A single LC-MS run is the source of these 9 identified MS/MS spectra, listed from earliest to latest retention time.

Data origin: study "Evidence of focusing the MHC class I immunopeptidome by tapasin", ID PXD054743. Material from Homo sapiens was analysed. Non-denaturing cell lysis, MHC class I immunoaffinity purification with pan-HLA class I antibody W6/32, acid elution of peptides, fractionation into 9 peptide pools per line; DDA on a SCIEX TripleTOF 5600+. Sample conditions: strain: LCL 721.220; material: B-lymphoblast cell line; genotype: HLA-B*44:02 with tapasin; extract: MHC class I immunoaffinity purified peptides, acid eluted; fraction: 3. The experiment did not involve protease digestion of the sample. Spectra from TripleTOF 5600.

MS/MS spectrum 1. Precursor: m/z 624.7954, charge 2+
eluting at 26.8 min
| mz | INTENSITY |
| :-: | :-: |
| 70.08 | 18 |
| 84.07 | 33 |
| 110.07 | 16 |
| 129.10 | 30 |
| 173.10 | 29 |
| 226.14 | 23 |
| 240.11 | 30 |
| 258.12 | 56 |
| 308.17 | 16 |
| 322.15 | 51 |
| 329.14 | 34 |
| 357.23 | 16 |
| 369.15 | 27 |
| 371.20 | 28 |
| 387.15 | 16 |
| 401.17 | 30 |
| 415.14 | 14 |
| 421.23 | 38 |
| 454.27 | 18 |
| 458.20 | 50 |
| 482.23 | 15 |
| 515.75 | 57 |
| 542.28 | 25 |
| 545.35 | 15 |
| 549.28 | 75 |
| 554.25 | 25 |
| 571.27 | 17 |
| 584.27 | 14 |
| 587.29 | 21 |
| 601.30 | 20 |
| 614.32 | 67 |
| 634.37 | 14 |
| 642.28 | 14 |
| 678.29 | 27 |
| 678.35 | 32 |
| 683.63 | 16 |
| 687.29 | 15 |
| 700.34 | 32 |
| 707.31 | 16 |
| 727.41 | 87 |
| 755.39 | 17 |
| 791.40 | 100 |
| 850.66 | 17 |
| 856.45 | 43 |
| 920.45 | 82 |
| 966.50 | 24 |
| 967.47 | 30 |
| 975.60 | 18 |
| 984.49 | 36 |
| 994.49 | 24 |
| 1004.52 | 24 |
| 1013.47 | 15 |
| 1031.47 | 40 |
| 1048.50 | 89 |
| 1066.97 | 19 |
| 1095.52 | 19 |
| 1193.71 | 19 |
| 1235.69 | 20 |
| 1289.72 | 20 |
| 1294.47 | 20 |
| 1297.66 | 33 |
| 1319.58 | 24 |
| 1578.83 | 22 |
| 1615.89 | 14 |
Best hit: AEQELEQVRM(+15.99)
P(correct): 99%
Not ruled out: n/a
Neutral mass: 1247.576 Da
Annotation: y2 322.15 | b3 329.14 | y3-64 357.23 | int(EQE) 387.15 | y3 421.23 | b4 458.20 | y8-18^2 515.75 | b9^2 542.28 | y4 549.28 | b5-17 554.25 | b5 571.27 | y5-64 614.32 | y6-64 727.41 | y6 791.40 | y7-64 856.45 | y7 920.45 | y8-17 1031.47 | y8 1048.50

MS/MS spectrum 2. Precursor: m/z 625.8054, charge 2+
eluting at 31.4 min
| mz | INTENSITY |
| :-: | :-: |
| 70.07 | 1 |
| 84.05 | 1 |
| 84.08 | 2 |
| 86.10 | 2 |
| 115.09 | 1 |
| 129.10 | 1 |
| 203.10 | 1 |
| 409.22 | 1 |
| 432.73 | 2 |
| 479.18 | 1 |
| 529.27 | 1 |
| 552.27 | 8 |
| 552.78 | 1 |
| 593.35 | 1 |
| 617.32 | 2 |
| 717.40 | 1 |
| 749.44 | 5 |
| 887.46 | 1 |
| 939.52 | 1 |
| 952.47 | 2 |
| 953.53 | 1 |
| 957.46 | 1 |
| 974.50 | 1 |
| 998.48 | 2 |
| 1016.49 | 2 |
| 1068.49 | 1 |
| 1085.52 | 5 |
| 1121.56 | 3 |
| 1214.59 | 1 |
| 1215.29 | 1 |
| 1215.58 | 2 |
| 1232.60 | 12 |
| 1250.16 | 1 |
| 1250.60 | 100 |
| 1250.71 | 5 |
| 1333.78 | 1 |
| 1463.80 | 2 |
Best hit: EQEDRALRSF
P(correct): 90%
Not ruled out: n/a
Neutral mass: 1249.596 Da
Annotation: immonium L/I 86.10 | y3 409.22 | y7^2 432.73 | y9-17^2 552.78 | y5 593.35 | y6 749.44 | b9-17 1068.49 | b9 1085.52 | y9 1121.56

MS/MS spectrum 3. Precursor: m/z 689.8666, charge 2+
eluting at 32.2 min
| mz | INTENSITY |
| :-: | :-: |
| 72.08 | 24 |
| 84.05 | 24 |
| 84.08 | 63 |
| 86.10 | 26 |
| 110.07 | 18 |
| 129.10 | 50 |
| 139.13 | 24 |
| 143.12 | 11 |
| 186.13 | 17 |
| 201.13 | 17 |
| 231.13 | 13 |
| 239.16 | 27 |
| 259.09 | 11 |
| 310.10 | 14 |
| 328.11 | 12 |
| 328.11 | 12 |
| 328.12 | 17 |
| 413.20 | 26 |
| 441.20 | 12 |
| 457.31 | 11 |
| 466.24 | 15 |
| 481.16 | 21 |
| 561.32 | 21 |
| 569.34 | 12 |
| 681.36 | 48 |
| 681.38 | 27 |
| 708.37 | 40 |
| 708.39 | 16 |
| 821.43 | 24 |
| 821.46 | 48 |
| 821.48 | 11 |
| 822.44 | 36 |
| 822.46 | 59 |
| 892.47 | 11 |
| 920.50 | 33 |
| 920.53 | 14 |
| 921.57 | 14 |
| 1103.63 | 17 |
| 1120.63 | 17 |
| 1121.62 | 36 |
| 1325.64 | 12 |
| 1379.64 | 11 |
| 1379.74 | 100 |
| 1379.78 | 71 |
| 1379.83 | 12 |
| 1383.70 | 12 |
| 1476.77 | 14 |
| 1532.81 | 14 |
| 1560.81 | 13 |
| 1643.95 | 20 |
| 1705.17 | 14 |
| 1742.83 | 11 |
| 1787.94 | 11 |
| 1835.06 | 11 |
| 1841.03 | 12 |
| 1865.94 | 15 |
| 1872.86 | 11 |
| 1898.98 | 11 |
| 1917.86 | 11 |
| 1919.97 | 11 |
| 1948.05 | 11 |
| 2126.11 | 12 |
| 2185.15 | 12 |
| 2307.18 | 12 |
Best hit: EESLVLNKGRAY
P(correct): 90%
Not ruled out: n/a
Neutral mass: 1377.719 Da
Annotation: immonium L/I 86.10 | b2 259.09 | b3-18 328.11 | b4-18 441.20 | y4 466.24 | prec-17^2 681.36 | y6 708.37 | y7 821.46 | y8 920.53 | y10-17 1103.63 | y10 1120.63

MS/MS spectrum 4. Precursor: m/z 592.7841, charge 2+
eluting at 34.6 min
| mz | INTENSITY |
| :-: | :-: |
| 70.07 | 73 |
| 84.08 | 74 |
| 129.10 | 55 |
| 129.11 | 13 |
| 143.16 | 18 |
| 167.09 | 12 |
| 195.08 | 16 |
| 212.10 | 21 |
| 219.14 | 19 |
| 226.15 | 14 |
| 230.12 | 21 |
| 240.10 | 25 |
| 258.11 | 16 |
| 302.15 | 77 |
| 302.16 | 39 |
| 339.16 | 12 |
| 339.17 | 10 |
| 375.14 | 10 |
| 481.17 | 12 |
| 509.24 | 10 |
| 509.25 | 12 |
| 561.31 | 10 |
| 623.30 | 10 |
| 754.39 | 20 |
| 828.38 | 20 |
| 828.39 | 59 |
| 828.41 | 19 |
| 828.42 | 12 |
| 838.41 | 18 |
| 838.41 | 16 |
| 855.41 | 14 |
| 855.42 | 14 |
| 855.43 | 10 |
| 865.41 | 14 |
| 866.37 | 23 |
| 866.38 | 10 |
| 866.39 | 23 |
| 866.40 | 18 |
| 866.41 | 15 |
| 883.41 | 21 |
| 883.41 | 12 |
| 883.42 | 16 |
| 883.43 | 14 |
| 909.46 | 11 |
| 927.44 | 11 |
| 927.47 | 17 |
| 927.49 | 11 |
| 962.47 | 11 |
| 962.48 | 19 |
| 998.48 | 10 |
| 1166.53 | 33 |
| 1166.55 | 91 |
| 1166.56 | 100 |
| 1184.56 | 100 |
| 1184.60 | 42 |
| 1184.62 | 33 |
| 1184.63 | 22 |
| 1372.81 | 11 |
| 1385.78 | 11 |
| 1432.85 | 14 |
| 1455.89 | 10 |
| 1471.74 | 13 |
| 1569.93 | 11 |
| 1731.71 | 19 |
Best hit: QEVPRGSEPW
P(correct): 90%
Not ruled out: n/a
Neutral mass: 1183.554 Da
Annotation: immonium R 129.11 | a2 230.12 | b2-18 240.10 | b2 258.11 | y2 302.15 | b3-18 339.16 | b7 754.39 | y7 828.41 | a8 855.43 | b8-18 865.41 | b8-17 866.40 | b8 883.42 | y8-18 909.46 | y8 927.47 | b9-18 962.47

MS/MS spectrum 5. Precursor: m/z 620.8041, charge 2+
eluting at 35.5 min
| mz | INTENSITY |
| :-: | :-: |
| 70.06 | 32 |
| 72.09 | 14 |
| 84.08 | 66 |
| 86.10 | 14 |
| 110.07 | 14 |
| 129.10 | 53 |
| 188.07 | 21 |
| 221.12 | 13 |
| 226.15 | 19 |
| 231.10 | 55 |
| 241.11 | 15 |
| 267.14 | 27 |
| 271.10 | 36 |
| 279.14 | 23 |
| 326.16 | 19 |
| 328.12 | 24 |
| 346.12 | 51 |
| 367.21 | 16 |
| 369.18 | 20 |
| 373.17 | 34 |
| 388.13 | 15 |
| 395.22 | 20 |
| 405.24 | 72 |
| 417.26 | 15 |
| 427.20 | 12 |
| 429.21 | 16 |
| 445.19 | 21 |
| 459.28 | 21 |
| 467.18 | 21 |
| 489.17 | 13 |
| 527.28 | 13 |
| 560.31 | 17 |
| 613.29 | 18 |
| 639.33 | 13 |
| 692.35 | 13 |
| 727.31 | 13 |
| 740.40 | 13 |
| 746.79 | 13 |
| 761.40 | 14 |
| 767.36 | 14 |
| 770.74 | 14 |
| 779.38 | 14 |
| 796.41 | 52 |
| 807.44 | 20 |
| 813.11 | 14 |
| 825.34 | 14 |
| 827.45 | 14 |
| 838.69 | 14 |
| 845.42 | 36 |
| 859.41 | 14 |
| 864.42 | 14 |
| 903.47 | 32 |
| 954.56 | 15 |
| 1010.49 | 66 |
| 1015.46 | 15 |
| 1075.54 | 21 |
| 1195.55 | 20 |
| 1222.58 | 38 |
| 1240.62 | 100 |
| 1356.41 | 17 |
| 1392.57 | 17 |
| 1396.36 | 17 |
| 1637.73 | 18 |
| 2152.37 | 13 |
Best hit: TEDVNSSIKTF
P(correct): 99%
Not ruled out: n/a
Neutral mass: 1239.594 Da
Annotation: immonium K-17 84.08 | immonium L/I 86.10 | b2 231.10 | y2 267.14 | b3-18 328.12 | b3 346.12 | y3 395.22 | b4 445.19 | y7-17 779.38 | y7 796.41 | b10 1075.54

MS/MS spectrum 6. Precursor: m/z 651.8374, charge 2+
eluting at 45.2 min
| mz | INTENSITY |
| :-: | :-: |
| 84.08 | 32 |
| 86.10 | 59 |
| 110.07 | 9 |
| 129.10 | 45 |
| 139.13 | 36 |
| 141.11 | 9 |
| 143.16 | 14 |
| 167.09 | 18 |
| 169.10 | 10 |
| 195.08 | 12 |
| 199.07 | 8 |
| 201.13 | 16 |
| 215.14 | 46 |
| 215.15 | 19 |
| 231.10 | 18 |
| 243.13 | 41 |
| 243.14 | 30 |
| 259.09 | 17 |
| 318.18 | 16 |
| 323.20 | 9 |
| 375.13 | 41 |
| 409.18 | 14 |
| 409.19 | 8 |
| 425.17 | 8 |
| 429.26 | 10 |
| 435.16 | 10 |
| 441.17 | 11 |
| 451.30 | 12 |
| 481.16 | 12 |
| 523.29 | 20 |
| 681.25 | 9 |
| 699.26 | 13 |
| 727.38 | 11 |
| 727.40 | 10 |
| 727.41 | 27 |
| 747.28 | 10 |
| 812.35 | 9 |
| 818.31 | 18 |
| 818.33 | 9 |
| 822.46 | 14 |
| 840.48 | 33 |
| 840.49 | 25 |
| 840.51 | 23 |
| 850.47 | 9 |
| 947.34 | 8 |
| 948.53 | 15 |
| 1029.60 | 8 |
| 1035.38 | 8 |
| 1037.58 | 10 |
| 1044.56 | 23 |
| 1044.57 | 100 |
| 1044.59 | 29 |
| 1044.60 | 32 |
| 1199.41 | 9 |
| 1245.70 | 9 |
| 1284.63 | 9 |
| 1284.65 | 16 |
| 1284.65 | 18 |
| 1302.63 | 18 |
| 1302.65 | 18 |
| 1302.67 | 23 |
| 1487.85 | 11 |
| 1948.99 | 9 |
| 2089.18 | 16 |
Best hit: EEPPKEFKIW
P(correct): 85%
Not ruled out: another sequence or form (15%)
Neutral mass: 1301.660 Da
Annotation: a2 231.10 | b2 259.09 | y2 318.18 | y3-17 429.26 | y6 850.47 | y8 1044.59 | prec 1302.67

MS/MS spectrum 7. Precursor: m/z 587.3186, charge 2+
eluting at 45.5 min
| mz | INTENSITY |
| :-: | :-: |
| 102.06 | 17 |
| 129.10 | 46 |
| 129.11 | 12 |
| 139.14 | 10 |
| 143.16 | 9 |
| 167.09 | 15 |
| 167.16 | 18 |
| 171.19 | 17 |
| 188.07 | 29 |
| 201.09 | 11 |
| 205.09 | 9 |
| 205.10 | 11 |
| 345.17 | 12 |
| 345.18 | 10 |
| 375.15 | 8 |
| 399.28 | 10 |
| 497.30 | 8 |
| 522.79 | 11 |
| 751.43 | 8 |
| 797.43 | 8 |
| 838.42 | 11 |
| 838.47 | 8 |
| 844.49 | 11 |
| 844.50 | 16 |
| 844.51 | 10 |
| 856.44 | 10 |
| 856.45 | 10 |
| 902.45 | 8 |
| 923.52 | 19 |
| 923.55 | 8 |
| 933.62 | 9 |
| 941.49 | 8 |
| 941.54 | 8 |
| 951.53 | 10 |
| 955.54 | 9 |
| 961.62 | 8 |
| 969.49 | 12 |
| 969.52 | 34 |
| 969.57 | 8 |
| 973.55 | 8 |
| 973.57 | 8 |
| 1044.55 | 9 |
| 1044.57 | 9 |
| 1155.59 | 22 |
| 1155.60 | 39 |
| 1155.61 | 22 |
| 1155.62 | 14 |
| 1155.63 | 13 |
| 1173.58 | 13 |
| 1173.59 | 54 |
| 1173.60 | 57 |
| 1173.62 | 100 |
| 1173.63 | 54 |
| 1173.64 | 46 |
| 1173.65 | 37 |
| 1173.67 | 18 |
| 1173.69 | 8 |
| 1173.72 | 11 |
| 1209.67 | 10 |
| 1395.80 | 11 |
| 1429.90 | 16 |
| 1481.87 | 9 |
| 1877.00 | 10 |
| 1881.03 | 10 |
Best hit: EAEELRKLW
P(correct): 90%
Not ruled out: n/a
Neutral mass: 1172.623 Da
Annotation: a1 102.06 | b2 201.09 | y1 205.10 | y8^2 522.79 | y6 844.50 | b7 856.45 | a8 941.54 | b8-18 951.53 | y7-18 955.54 | b8 969.52 | y7 973.55 | y8 1044.57 | prec 1173.63

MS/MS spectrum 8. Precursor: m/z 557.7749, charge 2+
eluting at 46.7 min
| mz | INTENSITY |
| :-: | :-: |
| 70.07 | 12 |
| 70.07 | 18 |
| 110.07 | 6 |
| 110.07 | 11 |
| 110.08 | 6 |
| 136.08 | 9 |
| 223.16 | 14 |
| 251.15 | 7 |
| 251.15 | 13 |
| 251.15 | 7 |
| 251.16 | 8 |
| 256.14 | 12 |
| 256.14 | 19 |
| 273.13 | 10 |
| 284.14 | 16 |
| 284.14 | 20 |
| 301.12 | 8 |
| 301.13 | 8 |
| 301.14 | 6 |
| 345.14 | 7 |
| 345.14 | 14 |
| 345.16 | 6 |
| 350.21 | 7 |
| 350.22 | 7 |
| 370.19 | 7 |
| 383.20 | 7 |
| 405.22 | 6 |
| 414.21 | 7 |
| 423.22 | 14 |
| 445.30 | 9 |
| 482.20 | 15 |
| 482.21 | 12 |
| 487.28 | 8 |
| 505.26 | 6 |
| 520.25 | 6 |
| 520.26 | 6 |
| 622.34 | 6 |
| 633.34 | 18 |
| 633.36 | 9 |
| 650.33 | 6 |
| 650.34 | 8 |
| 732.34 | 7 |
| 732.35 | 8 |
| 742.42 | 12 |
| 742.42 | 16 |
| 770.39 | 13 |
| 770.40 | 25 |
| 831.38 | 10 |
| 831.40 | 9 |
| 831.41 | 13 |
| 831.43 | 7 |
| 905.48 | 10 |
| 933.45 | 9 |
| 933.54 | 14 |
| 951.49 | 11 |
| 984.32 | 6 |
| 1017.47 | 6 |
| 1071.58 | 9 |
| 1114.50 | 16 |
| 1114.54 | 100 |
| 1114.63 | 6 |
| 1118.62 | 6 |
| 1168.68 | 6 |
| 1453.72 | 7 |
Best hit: PWVHLHYY
P(correct): 99%
Not ruled out: n/a
Neutral mass: 1113.535 Da
Annotation: immonium H 110.07 | a2 256.14 | b2 284.14 | y2 345.14 | y3 482.20 | b4 520.26 | b5 633.36 | y5 732.35 | a6 742.42 | b6 770.40 | y6 831.41 | y7 1017.47 | prec 1114.54

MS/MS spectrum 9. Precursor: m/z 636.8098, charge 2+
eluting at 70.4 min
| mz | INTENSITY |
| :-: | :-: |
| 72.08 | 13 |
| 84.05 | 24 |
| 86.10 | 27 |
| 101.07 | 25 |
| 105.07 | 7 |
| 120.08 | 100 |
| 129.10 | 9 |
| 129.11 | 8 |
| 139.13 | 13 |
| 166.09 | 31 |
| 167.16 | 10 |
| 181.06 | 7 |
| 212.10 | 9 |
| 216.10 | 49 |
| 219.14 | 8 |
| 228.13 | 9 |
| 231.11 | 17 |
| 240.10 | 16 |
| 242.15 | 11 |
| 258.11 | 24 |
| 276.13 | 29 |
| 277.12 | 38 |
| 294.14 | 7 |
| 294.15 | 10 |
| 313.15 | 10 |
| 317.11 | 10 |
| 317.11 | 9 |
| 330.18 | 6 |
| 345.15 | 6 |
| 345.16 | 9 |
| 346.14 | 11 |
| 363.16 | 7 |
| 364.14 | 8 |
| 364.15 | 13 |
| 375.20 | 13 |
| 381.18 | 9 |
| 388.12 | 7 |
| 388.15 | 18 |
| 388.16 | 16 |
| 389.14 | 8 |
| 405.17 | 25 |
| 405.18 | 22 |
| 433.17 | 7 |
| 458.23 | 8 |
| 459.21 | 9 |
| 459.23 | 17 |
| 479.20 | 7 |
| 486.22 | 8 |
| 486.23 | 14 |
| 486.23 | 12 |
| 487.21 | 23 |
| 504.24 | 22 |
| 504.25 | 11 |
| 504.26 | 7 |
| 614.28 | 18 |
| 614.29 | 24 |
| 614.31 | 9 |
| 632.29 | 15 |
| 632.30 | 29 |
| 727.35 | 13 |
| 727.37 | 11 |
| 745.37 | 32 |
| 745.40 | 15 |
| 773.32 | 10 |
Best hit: QEFVQIFSQF
P(correct): 90%
Not ruled out: n/a
Neutral mass: 1271.605 Da
Annotation: immonium L/I 86.10 | immonium F 120.08 | y1 166.09 | int(SQ) 216.10 | int(VQ) 228.13 | b2-18 240.10 | int(QI) 242.15 | b2 258.11 | y2-17 277.12 | y2 294.15 | y3-18 363.16 | y3-17 364.15 | int(FVQ) 375.20 | y3 381.18 | b3-17 388.15 | b3 405.18 | b4-18 486.23 | b4-17 487.21 | b4 504.25 | b5-18 614.29 | b5 632.30 | b6-18 727.37 | b6 745.40